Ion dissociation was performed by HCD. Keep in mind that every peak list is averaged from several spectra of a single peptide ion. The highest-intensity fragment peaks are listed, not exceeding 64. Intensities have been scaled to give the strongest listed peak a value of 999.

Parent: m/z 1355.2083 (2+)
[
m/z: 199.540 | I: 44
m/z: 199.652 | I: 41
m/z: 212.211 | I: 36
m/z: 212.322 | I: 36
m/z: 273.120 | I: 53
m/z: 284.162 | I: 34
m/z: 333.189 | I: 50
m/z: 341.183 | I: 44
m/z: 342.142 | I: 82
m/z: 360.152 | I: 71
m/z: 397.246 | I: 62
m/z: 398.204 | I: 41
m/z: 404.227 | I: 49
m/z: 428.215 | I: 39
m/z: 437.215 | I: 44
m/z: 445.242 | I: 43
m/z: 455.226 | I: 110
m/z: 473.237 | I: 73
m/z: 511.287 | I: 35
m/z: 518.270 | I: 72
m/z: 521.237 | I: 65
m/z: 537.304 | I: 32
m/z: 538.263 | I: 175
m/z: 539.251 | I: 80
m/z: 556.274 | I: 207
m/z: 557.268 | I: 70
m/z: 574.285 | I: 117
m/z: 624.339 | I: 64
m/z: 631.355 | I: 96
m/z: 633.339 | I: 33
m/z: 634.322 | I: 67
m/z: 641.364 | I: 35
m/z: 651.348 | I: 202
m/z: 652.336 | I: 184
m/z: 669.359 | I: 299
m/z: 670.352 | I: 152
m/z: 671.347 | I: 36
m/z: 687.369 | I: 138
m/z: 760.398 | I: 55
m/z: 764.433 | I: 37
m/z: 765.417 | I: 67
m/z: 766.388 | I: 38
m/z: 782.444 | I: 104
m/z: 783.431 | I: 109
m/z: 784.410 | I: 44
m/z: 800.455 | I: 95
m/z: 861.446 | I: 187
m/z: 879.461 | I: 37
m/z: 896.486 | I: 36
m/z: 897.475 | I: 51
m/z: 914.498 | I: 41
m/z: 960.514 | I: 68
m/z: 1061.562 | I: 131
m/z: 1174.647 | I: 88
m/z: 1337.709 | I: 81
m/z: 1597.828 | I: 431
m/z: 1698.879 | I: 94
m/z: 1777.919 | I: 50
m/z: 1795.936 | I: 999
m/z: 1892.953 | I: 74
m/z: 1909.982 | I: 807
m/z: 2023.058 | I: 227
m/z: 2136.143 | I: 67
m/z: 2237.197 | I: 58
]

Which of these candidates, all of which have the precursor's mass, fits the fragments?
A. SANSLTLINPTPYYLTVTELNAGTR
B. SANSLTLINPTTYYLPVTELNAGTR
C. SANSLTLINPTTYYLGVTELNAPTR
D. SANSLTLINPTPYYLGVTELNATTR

A, which is SANSLTLINPTPYYLTVTELNAGTR.

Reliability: 0.99
Peak identities: {"b3": 273.120, "y3": 333.189, "b4-H2O": 342.142, "b4": 360.152, "y4": 404.227, "internal-ELNA": 428.215, "a5": 445.242, "b5-H2O": 455.226, "b5": 473.237, "y5": 518.270, "b6-H2O": 556.274, "b6-H2O+i": 557.268, "b6": 574.285, "y6": 631.355, "y12²⁺": 669.359, "b7": 687.369, "y7": 760.398, "b8-H2O": 782.444, "b8-NH3": 783.431, "b8": 800.455, "y8": 861.446, "b9-H2O": 896.486, "b9-NH3": 897.475, "b9": 914.498, "y9": 960.514, "y10": 1061.562, "y11": 1174.647, "y12": 1337.709, "y14": 1597.828, "y15": 1698.879, "y16-H2O": 1777.919, "y16": 1795.936, "y17-NH3": 1892.953, "y17": 1909.982, "y18": 2023.058, "y19": 2136.143, "y20": 2237.197}